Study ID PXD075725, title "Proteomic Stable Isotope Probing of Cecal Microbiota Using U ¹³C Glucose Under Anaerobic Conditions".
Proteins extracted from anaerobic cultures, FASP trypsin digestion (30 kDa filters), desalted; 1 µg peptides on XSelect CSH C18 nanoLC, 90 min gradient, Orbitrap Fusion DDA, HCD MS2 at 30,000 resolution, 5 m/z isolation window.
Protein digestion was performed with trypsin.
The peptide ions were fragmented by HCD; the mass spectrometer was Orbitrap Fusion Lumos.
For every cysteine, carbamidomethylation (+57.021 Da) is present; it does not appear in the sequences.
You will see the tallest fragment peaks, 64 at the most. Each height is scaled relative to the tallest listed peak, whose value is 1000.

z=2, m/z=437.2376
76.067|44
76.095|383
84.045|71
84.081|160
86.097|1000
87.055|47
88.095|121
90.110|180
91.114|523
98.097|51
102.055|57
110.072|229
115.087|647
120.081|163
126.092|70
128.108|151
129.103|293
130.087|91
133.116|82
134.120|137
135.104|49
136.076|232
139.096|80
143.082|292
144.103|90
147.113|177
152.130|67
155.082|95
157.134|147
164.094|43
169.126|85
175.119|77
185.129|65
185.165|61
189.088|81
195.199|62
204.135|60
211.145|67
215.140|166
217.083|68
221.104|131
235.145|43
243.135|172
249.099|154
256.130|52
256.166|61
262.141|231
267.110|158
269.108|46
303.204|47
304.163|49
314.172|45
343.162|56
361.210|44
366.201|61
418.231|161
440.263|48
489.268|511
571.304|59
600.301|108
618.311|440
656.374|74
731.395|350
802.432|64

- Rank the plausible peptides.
  AALEAGVDK (confidence 99%)

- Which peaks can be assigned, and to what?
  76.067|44 unknown
76.095|383 unknown
84.045|71 Imm-E-H2O
84.081|160 Imm-K-NH3
86.097|1000 Imm-L/I
87.055|47 unknown
88.095|121 unknown
90.110|180 unknown
91.114|523 unknown
98.097|51 unknown
102.055|57 Imm-E
110.072|229 unknown
115.087|647 a2+
120.081|163 unknown
126.092|70 unknown
128.108|151 unknown
129.103|293 y1-H2O+
130.087|91 y1-NH3+
133.116|82 unknown
134.120|137 unknown
135.104|49 unknown
136.076|232 unknown
139.096|80 unknown
143.082|292 b2+
144.103|90 unknown
147.113|177 y1+
152.130|67 unknown
155.082|95 unknown
157.134|147 internal-AL-CO
164.094|43 unknown
169.126|85 unknown
175.119|77 unknown
185.129|65 internal-AL
185.165|61 unknown
189.088|81 unknown
195.199|62 unknown
204.135|60 unknown
211.145|67 unknown
215.140|166 internal-LE-CO
217.083|68 unknown
221.104|131 unknown
235.145|43 unknown
243.135|172 internal-LE
249.099|154 unknown
256.130|52 unknown
256.166|61 b3+
262.141|231 y2+
267.110|158 unknown
269.108|46 unknown
303.204|47 unknown
304.163|49 unknown
314.172|45 internal-ALE
343.162|56 internal-AGVD
361.210|44 y3+
366.201|61 y7++
418.231|161 y4+
440.263|48 unknown
489.268|511 y5+
571.304|59 unknown
600.301|108 y6-H2O+
618.311|440 y6+
656.374|74 unknown
731.395|350 y7+
802.432|64 y8+

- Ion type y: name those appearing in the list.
  y1, y2, y3, y4, y5, y6, y7 and y8.

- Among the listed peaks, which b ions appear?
  b2 and b3.